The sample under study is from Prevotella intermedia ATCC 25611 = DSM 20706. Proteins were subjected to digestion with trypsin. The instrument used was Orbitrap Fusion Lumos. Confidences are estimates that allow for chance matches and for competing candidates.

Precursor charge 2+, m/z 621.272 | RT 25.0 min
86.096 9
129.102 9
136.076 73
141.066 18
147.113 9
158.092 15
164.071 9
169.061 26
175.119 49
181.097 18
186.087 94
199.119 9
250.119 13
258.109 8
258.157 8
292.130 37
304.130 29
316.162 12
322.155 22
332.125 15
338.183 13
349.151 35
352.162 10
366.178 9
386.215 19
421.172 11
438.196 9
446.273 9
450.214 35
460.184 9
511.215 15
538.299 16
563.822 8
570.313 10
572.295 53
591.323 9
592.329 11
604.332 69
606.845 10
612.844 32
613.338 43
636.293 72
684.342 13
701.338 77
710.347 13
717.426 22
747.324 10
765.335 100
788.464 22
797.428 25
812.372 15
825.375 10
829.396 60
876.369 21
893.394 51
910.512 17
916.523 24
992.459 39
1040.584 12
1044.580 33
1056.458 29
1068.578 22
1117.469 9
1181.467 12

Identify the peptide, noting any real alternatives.
ANYQEWQM(ox)R
Match confidence: firm

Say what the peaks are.
- 136.08: Y immonium
- 158.09: a2
- 169.06: b2-NH3
- 175.12: y1
- 186.09: b2
- 258.11: int(QE)
- 258.16: y2-CH4SO
- 292.13: int(YQ)
- 322.16: y2
- 332.13: b3-NH3
- 349.15: b3
- 386.22: y3-CH4SO
- 421.17: int(YQE)
- 438.20: y6-H2O++
- 450.21: y3
- 460.18: b4-NH3
- 572.30: y4-CH4SO
- 636.29: y4
- 701.34: y5-CH4SO
- 747.32: y5-H2O
- 765.34: y5
- 829.40: y6-CH4SO
- 876.37: y6-NH3
- 893.39: y6
- 992.46: y7-CH4SO
- 1056.46: y7

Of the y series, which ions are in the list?
y1, y2, y3, y4, y5, y6 and y7.